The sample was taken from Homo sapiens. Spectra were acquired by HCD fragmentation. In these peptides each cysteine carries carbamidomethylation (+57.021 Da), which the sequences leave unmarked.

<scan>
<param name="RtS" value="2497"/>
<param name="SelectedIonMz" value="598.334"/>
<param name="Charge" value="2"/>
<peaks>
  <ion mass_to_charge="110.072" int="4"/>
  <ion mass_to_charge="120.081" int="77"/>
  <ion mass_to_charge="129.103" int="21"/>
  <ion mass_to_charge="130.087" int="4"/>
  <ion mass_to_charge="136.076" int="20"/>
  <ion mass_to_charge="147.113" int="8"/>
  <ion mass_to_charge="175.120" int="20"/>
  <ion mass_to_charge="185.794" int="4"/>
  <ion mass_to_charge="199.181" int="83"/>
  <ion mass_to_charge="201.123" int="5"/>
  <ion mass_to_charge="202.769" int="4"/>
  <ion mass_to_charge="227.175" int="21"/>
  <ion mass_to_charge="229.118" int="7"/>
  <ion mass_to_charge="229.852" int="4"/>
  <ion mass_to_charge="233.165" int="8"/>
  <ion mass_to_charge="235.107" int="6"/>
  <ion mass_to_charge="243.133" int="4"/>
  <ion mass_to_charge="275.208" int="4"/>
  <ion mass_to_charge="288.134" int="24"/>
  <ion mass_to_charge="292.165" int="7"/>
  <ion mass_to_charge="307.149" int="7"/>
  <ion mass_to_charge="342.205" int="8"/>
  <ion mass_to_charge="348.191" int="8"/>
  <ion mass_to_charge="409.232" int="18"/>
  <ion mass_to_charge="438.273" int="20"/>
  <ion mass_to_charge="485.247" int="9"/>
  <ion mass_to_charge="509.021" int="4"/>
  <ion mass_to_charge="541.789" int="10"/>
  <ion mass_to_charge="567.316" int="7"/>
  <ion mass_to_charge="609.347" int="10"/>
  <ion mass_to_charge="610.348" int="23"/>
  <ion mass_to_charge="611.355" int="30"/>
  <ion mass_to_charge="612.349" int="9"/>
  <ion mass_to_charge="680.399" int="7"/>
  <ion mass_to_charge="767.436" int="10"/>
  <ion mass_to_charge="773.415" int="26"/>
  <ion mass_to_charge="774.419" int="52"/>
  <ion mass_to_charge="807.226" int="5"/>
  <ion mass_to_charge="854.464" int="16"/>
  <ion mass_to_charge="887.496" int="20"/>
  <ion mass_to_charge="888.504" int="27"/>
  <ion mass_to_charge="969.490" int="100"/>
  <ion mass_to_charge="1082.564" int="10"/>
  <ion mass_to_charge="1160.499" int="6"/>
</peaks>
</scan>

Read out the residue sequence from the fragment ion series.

Charge 2+ and m/z 598.334 put the neutral mass of the precursor at 1194.653 Da.

Start at 19.018 (water plus a proton) and follow the y series from the C-terminus:
y1 147.113: +128.095 = K
y2 275.208: +128.095 = K
y3 438.273: +163.065 = Y
y4 567.316: +129.043 = E
y5 680.399: +113.083 = L/I
y6 767.436: +87.037 = S
y7 854.464: +87.028 = S
y8 969.490: +115.026 = D
y9 1082.564: +113.074 = L/I
Subtract the last y ion from the whole peptide (MH+): 113.10 = L/I

b series read N-terminus first; origin at a proton (1.007):
b2 227.175: +226.168 = possibly L/I + L/I
b3 342.205: +115.030 = D

matched_peptide = LLDSSLEYKK; calculated_mass = 1194.650 Da. The masses do not tell L from I, so that choice is not read from the ladders.

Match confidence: very strong
Labelled peaks:
| m/z | ion |
|---|---|
| 129.103 | y1-H2O |
| 130.087 | y1-NH3 |
| 136.076 | immonium Y |
| 147.113 | y1 |
| 199.181 | a2 |
| 201.123 | internal SL |
| 227.175 | b2 |
| 229.118 | internal LD |
| 243.133 | internal LE |
| 275.208 | y2 |
| 292.165 | internal YK |
| 342.205 | b3 |
| 438.273 | y3 |
| 485.247 | y8²⁺ |
| 541.789 | y9²⁺ |
| 567.316 | y4 |
| 680.399 | y5 |
| 767.436 | y6 |
| 854.464 | y7 |
| 969.490 | y8 |
| 1082.564 | y9 |